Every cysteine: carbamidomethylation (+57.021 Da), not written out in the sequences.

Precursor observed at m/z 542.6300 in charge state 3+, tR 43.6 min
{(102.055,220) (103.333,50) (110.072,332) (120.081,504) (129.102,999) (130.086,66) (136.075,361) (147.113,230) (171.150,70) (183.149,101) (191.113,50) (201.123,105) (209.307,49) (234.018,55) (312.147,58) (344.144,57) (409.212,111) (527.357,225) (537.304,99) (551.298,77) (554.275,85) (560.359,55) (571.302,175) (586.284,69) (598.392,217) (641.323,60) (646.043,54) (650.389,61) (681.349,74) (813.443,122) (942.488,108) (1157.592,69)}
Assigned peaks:
102.055	E immonium
120.081	F immonium
129.102	y1-H2O
130.086	y1-NH3
136.075	Y immonium
147.113	y1
344.144	int. VED
409.212	y3
537.304	y4
554.275	b5-NH3
571.302	b5
641.323	y10-H2O²⁺
650.389	y5
813.443	b7
942.488	y7
Top hit: KVVEDIEYLKFDK
Confidence: 0.99
Other possibilities: none found
Modified residues: none
Formula: C76H120N16O23
Monoisotopic mass: 1624.8712 Da
Mass error: -1.9 ppm
Intensity explained: 66%
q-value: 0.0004
Source protein: NADH dehydrogenase [ubiquinone] 1 alpha subcomplex subunit 10, mitochondrial (NDUFA10, O95299)
Residues: 268-280
Species: Homo sapiens
Stretches of unproven order: K1-D5, F11-D12

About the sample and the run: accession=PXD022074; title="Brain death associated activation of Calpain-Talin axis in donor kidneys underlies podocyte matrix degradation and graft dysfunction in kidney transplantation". Source organism: Homo sapiens. Experimental condition: run type: fraction series; material: kidney cortex biopsy, pooled; fraction: gel slice 16. Peptides were generated by digestion with trypsin. The mass spectrometer used for acquisition was Q Exactive HF.